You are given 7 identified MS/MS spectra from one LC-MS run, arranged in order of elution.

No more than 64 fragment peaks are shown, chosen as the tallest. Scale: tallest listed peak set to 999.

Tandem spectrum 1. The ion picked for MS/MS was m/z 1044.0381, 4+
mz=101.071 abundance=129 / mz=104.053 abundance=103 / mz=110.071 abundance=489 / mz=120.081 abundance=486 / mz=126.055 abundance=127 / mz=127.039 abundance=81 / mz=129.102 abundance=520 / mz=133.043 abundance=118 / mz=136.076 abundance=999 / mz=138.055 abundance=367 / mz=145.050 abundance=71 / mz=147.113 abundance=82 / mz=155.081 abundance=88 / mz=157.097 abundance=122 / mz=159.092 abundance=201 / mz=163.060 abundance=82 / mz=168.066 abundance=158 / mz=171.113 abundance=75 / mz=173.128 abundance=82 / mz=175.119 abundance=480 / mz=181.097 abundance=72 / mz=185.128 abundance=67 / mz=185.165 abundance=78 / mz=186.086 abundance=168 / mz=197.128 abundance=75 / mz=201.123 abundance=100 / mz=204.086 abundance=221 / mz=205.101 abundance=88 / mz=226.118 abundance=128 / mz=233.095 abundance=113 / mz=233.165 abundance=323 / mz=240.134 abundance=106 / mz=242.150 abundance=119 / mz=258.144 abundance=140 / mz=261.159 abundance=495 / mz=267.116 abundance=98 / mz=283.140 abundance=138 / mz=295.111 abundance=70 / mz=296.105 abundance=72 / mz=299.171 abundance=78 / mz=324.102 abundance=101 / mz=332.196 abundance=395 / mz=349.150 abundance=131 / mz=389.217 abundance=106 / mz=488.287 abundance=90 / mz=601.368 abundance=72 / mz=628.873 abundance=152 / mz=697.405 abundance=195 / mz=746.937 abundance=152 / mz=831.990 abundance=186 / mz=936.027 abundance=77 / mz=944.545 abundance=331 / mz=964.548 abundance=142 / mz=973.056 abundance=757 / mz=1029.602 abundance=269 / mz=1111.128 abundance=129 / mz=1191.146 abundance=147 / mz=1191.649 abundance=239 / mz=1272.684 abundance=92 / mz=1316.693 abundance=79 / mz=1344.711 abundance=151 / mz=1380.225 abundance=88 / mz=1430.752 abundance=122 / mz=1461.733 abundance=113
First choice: LFALGVTMYGQMTAGSYC[Carbamidomethyl]YIGPQGIVHGTVLTVLNAGRR with an M+1 precursor, fairly confident, 90%
Elemental formula: C186H295N51O52S3; Explained intensity: 84%; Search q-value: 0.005; Source protein: Urocanate hydratase (Uroc1, Q8VC12); Taxon: Mus musculus; Observed mass: 4172.123 Da (M+1 peak)
What each peak is:
mz,ion
101.071,imm. Q
104.053,imm. M
110.071,imm. H
120.081,imm. F
129.102,GV-CO internal
133.043,imm. C(cam)
136.076,imm. Y
155.081,GP internal
157.097,GV internal
171.113,LG internal
173.128,VT-CO internal
175.119,y1
185.128,AL internal
186.086,GQ internal
201.123,VT internal
205.101,TM-CO internal
226.118,PQ internal
233.095,TM internal
233.165,a2
240.134,GVT-H2O internal
242.150,ALG internal
258.144,GVT internal
261.159,b2
267.116,MY-CO internal
283.140,GPQ internal
295.111,MY internal
296.105,YC[Carbamidomethyl]-CO internal
299.171,QGI internal
324.102,YC[Carbamidomethyl] internal
332.196,b3
349.150,YGQ internal
389.217,FALG internal
601.368,b6
628.873,y12++
697.405,y13++
746.937,y14++
831.990,y16++
936.027,y18-NH3++
944.545,y18++
964.548,y19-NH3++
973.056,y19++
1029.602,y20++
1111.128,y21++
1191.146,y22++
1191.649,y22++ isotope
1272.684,y23++
1344.711,y25++
1380.225,y26++
1430.752,y27++

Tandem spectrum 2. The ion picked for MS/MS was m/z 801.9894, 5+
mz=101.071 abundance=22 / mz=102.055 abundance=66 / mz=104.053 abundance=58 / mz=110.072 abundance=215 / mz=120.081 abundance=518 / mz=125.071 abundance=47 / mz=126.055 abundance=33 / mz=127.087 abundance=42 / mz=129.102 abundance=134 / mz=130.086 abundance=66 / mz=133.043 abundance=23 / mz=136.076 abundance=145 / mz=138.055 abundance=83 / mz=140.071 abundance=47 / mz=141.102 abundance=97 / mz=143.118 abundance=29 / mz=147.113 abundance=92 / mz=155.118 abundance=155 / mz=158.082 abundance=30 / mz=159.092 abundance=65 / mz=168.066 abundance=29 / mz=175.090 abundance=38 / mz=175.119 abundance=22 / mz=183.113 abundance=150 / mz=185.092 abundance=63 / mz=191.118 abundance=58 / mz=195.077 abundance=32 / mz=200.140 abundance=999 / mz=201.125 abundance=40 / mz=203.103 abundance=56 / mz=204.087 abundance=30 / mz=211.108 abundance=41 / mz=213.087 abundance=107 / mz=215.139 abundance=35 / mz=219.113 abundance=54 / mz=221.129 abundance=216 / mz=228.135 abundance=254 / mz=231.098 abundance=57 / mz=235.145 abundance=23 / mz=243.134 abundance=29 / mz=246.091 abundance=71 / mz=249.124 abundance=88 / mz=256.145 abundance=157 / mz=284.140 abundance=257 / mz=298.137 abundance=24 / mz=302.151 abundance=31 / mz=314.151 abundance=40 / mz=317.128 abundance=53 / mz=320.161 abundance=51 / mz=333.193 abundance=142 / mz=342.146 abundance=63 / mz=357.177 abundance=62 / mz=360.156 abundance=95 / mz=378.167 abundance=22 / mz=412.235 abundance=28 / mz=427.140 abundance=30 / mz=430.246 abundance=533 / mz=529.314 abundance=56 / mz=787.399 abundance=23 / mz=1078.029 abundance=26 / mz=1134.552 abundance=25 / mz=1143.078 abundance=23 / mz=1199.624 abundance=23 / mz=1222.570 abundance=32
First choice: NIETFAMNIC[Carbamidomethyl]EHFLSSFNHVTRAHVYVEEVPWK with an M+1 precursor, fairly confident, 90%
Elemental formula: C182H266N48O51S2; Explained intensity: 83%; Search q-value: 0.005; Source protein: Uricase (Uox, P25688); Taxon: Mus musculus; Observed mass: 4004.911 Da (M+1 peak)
What each peak is:
mz,ion
102.055,imm. E
104.053,imm. M
110.072,imm. H
120.081,imm. F
129.102,y1-H2O
130.086,y1-NH3
133.043,imm. C(cam)
136.076,imm. Y
147.113,y1
159.092,imm. W
183.113,LS-H2O internal
191.118,FA-CO internal
200.140,a2
201.125,LS internal
203.103,ET-CO internal
211.108,b2-NH3
213.087,ET-H2O internal
215.139,IE-CO internal
219.113,FA internal
221.129,TF-CO internal
228.135,b2
231.098,ET internal
243.134,IE internal
246.091,MN internal
249.124,TF internal
256.145,PW-CO internal
284.140,PW internal
302.151,TFA-H2O internal
317.128,AMN internal
320.161,TFA internal
333.193,y2
357.177,b3
360.156,ETF-H2O internal
378.167,ETF internal
412.235,y3-H2O
427.140,C[Carbamidomethyl]EH internal
430.246,y3
529.314,y4
787.399,y6
1143.078,y19++
1199.624,y20++

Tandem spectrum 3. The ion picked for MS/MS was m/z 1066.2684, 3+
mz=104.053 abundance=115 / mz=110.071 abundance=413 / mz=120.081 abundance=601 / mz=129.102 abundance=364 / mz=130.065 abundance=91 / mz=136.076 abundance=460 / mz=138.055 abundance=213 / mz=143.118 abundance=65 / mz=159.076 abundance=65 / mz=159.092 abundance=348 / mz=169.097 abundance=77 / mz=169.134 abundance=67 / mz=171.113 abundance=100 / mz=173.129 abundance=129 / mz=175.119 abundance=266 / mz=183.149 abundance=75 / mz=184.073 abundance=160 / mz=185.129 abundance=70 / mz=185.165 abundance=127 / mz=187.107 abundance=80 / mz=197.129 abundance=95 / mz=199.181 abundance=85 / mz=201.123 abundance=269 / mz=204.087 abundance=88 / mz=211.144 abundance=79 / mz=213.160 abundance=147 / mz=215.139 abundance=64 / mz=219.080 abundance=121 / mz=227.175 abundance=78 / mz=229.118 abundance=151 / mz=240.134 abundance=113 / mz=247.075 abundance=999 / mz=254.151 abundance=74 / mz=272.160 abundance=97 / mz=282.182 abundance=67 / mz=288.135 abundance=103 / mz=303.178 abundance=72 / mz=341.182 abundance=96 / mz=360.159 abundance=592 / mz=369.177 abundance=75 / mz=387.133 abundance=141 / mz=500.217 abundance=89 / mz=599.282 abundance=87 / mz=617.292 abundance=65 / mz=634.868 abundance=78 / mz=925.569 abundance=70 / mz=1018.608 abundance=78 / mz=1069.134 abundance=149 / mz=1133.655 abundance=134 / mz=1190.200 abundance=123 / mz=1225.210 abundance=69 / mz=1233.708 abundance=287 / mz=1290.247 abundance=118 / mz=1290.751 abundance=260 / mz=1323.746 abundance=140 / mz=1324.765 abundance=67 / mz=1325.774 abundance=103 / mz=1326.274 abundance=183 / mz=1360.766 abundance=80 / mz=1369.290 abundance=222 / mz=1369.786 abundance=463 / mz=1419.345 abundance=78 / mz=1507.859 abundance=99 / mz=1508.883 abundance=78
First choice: MDLVSALSLETWVLLAISLVLLYRYGTR with an M+1 precursor, fairly confident, 90%
Elemental formula: C149H243N35O40S; Explained intensity: 67%; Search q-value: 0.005; Source protein: Cytochrome P450 3A11 (Cyp3a11, Q64459); Taxon: Mus musculus; Observed mass: 3195.783 Da (M+1 peak)
What each peak is:
mz,ion
104.053,imm. M
136.076,imm. Y
159.076,SA internal
159.092,imm. W
169.097,VS-H2O internal
173.129,LS-CO internal
175.119,y1
185.129,AL internal
185.165,LV-CO internal
187.107,VS internal
199.181,LL-CO internal
201.123,LS internal
213.160,LV internal
219.080,a2
227.175,LL internal
229.118,DL internal
247.075,b2
254.151,SAL-H2O internal
272.160,SAL internal
288.135,TW internal
360.159,b3
599.282,b6-H2O
617.292,b6
925.569,y16++
1018.608,y17++
1069.134,y18++
1133.655,y19++
1190.200,y20++
1233.708,y21++
1290.247,y22++
1290.751,y22++ isotope
1323.746,y11-NH3
1325.774,y23++
1326.274,y23++ isotope
1360.766,y24-NH3++
1369.290,y24++
1369.786,y24++ isotope
1507.859,y13-NH3

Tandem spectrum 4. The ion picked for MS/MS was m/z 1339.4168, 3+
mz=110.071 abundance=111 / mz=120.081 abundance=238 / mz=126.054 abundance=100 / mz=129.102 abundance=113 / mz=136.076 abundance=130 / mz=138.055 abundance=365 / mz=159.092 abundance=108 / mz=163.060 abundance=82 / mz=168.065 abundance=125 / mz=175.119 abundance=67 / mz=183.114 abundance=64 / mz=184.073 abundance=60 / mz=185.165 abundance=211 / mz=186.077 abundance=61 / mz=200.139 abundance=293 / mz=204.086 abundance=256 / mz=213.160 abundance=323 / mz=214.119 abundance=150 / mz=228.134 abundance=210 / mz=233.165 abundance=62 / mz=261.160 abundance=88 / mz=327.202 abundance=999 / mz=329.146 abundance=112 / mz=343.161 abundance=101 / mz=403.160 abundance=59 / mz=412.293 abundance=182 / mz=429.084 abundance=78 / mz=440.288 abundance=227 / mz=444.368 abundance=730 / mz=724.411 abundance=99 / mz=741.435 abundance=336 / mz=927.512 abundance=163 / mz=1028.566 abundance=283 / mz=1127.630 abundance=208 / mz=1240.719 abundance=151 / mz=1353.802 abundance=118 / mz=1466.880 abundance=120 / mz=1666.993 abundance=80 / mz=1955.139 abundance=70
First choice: IVNIVNDIFGAGFDTVTTAITWSILLLVTWPNVQRK with an M+1 precursor, fairly confident, 85% / IVNIVN[Deamidated]DIFGAGFDTVTTAITWSILLLVTWPNVQRK, doubtful, 5%
The 1 Da shift has two readings: isotope or deamidation.
Elemental formula: C188H296N46O51; Explained intensity: 68%; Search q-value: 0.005; Source protein: Cytochrome P450 1A2 (Cyp1a2, P00186); Taxon: Mus musculus; Observed mass: 4015.229 Da (M+1 peak)
What each peak is for the leading candidate:
mz,ion
120.081,imm. F
129.102,y1-H2O
159.092,imm. W
185.165,a2
200.139,NI-CO internal
213.160,b2
214.119,VN internal
228.134,NI internal
233.165,IF-CO internal
261.160,IF internal
327.202,b3
329.146,VND internal
343.161,NDI internal
412.293,a4
440.288,b4
724.411,y6-NH3
741.435,y6
927.512,y7
1028.566,b9
1127.630,y9
1240.719,y10
1353.802,y11
1466.880,y12
1666.993,y14

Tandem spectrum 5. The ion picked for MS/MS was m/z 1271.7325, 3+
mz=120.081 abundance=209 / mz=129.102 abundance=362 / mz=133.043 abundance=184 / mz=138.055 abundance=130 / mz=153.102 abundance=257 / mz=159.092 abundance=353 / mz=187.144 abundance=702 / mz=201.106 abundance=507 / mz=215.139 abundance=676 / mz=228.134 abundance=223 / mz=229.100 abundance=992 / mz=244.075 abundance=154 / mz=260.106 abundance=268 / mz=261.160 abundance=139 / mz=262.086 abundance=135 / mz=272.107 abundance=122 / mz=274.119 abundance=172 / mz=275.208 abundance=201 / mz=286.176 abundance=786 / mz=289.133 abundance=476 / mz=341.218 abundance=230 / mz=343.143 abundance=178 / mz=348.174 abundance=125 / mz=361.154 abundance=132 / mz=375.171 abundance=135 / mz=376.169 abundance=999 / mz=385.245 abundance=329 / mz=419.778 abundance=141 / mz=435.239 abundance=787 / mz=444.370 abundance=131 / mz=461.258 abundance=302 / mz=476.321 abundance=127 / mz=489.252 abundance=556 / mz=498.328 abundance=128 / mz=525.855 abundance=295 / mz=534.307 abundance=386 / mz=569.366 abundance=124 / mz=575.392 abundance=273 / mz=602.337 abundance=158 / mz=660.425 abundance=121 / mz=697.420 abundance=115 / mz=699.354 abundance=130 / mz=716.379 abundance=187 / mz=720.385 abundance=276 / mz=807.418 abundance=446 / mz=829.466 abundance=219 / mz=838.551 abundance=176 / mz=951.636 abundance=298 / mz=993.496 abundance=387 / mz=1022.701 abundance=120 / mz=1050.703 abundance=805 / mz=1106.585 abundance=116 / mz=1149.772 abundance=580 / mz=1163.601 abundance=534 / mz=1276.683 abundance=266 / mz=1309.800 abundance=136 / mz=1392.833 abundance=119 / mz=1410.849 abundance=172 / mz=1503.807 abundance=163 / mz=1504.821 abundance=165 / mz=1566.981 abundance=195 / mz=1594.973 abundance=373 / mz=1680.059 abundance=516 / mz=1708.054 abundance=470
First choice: TLAVLALRLVVC[Carbamidomethyl]TLALPMFLLNLLGLWSWVC[Carbamidomethyl]KK with an M+1 precursor, fairly confident, 90% / TLAVLALRLVVC[Carbamidomethyl]TLALPMFLLN[Deamidated]LLGLWSWVC[Carbamidomethyl]KK, doubtful, 10%
The 1 Da shift has two readings: isotope or deamidation.
Elemental formula: C181H299N43O40S3; Explained intensity: 92%; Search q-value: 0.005; Source protein: UbiE1 (Tmt1a, Q1XG79); Taxon: Mus musculus; Observed mass: 3812.176 Da (M+1 peak)
What each peak is for the leading candidate:
mz,ion
120.081,imm. F
129.102,y1-H2O
133.043,imm. C(cam)
159.092,imm. W
187.144,a2
201.106,PM-CO internal
215.139,b2
228.134,LN internal
229.100,PM internal
244.075,C[Carbamidomethyl]T-H2O internal
260.106,VC[Carbamidomethyl] internal
261.160,FL internal
262.086,C[Carbamidomethyl]T internal
274.119,WS internal
275.208,y2
286.176,b3
289.133,C[Carbamidomethyl]K internal
341.218,LLN internal
343.143,VC[Carbamidomethyl]T-H2O internal
361.154,VC[Carbamidomethyl]T internal
375.171,C[Carbamidomethyl]TL internal
376.169,PMF internal
385.245,b4
419.778,b8++
435.239,y3
476.321,b9++
489.252,LPMF internal
498.328,b5
525.855,b10++
534.307,y4
569.366,b6
575.392,b11++
602.337,PMFLL internal
697.420,b13-NH3++
716.379,PMFLLN internal
720.385,y5
807.418,y6
838.551,b8
951.636,b9
993.496,y7
1050.703,b10
1106.585,y8
1149.772,b11
1163.601,y9
1276.683,y10
1309.800,b12
1392.833,b13-H2O
1410.849,b13
1503.807,y12
1504.821,y12 isotope
1566.981,a15
1594.973,b15
1680.059,a16
1708.054,b16

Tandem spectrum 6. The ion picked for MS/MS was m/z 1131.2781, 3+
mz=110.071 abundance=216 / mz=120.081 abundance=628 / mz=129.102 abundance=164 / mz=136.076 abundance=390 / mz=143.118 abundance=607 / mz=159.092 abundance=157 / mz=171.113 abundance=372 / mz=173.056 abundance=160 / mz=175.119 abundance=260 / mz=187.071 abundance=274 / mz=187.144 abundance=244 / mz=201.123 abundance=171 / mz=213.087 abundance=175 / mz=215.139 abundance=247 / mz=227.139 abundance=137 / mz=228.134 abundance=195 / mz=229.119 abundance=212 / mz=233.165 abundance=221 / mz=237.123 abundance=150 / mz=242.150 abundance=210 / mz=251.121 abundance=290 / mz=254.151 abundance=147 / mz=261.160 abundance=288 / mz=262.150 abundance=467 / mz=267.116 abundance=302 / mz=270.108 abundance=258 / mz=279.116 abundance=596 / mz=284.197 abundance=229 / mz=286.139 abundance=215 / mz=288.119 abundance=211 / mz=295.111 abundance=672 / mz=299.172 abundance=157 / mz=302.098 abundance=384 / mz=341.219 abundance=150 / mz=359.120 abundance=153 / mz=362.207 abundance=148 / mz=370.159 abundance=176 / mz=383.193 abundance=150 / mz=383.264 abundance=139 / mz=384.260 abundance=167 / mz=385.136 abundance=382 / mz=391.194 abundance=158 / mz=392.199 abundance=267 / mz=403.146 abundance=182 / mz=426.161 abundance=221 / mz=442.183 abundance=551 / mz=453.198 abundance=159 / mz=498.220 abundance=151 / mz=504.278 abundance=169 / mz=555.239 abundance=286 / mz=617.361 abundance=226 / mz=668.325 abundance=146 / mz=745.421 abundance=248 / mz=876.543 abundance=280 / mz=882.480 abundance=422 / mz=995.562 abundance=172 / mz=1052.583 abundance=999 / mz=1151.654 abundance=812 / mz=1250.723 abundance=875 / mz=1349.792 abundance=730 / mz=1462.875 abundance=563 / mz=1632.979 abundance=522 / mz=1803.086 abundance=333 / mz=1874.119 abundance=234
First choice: GLDGETIFMYMFLAGLGLLVVVGLHQLLESR, confident, 99%
Elemental formula: C157H251N37O42S2; Explained intensity: 86%; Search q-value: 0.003; Source protein: Translocon-associated protein subunit alpha (Ssr1, Q9CY50); Taxon: Mus musculus; Observed mass: 3390.812 Da; Specificity: one end was not made by the enzyme
What each peak is:
mz,ion
110.071,imm. H
120.081,imm. F
136.076,imm. Y
143.118,a2
171.113,b2
173.056,DG internal
175.119,y1
187.071,GE internal
187.144,TI-CO internal
201.123,LD-CO internal
215.139,TI internal
228.134,GLG internal
229.119,LD internal
233.165,IF-CO internal
242.150,QL internal
251.121,FM-CO internal
261.160,IF internal
262.150,y2
267.116,MY-CO internal
270.108,GET-H2O internal
279.116,FM internal
284.197,LGL internal
286.139,b3
288.119,GET internal
295.111,MY internal
299.172,AGLG internal
302.098,DGE internal
341.219,GLGL internal
362.207,TIF internal
383.264,GLLV internal
391.194,y3
392.199,IFM internal
403.146,DGET internal
442.183,FMY internal
504.278,y4
555.239,b6-H2O
617.361,y5
668.325,b7-H2O
745.421,y6
882.480,y7
995.562,y8
1052.583,y9
1151.654,y10
1250.723,y11
1349.792,y12
1462.875,y13
1632.979,y15
1803.086,y17
1874.119,y18

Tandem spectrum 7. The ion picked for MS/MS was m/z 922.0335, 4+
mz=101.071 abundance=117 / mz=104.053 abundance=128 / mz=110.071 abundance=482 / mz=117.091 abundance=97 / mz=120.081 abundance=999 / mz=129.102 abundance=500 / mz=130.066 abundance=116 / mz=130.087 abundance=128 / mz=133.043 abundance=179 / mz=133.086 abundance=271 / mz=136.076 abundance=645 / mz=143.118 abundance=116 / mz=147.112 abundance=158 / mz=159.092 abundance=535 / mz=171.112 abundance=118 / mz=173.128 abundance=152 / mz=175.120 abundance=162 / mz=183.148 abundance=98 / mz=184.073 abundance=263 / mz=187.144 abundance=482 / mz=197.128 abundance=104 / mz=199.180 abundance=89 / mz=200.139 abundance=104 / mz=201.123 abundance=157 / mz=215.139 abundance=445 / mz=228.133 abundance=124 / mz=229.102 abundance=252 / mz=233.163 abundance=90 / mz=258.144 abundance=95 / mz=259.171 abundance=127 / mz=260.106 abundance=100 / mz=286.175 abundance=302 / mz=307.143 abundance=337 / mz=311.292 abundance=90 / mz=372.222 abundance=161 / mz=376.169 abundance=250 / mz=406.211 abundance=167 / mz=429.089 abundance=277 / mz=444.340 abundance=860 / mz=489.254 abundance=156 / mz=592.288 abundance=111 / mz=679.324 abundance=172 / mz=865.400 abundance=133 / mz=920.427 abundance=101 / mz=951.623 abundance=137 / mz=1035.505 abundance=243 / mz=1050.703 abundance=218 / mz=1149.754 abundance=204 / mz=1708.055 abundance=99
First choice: TLAVLALRLVVC[Carbamidomethyl]TLALPMFLLNLLGLWSWVC[Carbamidomethyl]K with an M+1 precursor, fairly confident, 85%
Elemental formula: C175H287N41O39S3; Explained intensity: 61%; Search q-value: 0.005; Source protein: UbiE1 (Tmt1a, Q1XG79); Taxon: Mus musculus; Observed mass: 3684.105 Da (M+1 peak)
What each peak is:
mz,ion
104.053,imm. M
120.081,imm. F
129.102,y1-H2O
130.087,y1-NH3
133.043,imm. C(cam)
143.118,AV-CO internal
147.112,y1
159.092,imm. W
171.112,AV internal
187.144,a2
197.128,b2-H2O
200.139,LN-CO internal
215.139,b2
228.133,LN internal
229.102,PM internal
260.106,VC[Carbamidomethyl] internal
286.175,b3
307.143,y2
376.169,PMF internal
406.211,y3
489.254,LPMF internal
592.288,y4
679.324,y5
865.400,y6
951.623,b9
1035.505,y8
1050.703,b10
1149.754,b11
1708.055,b16

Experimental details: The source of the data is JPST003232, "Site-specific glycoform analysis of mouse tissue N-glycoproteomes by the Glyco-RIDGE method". The sample originates from Mus musculus. The study maps site-specific N-glycoforms across six mouse tissues (kidney, liver, pancreas, spleen, stomach, testis) to compare glycan heterogeneity between tissues. It uses an MS1-based glycopeptide detection method (Glyco-RIDGE). Glycopeptides were desialylated and some were fractionated on reversed-phase (ODS) before LC-MS. Conditions of this sample: material: liver. Protease for the digest: trypsin. Data were collected on LTQ Orbitrap Velos.